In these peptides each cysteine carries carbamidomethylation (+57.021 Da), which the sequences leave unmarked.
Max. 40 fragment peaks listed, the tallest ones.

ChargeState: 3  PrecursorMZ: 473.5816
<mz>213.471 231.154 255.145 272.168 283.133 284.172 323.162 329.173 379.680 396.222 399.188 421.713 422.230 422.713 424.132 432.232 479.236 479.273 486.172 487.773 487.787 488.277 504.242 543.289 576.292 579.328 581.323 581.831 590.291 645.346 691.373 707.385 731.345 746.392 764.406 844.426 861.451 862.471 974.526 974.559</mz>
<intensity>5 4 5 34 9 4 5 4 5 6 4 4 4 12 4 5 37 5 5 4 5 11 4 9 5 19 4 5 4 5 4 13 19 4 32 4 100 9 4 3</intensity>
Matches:
* EESVLPGQKFER 99%
Monoisotopic mass: 1417.7201 Da
Error: +2.0 ppm
Intensity explained: 49%
Bond coverage: 6 of 11
Source protein: TonB-linked outer membrane protein, SusC/RagA family (SAMN05444388_11739, A0A1M5VFT2)
Residues: 327-338
Organism: Flavobacterium johnsoniae
What each peak is:
m/z 396.22: int(LPGQ)
m/z 422.23: y7-H2O²⁺
m/z 422.71: y7-NH3²⁺
m/z 487.77: y8²⁺
m/z 579.33: y4
m/z 645.35: y11²⁺
m/z 707.39: y5
m/z 746.39: y6-H2O
m/z 764.41: y6
m/z 844.43: y7-NH3
m/z 861.45: y7
m/z 974.53: y8

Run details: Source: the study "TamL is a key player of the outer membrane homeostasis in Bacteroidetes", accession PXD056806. In terms of species, the sample is from Flavobacterium johnsoniae. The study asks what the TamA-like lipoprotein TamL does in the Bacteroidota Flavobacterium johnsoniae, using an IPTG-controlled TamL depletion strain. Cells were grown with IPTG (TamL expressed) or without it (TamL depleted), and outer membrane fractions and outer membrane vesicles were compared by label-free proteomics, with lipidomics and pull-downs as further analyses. Sample conditions: medium: CYE medium. The peptides come from proteins digested with trypsin. Spectra were acquired on timsTOF Pro.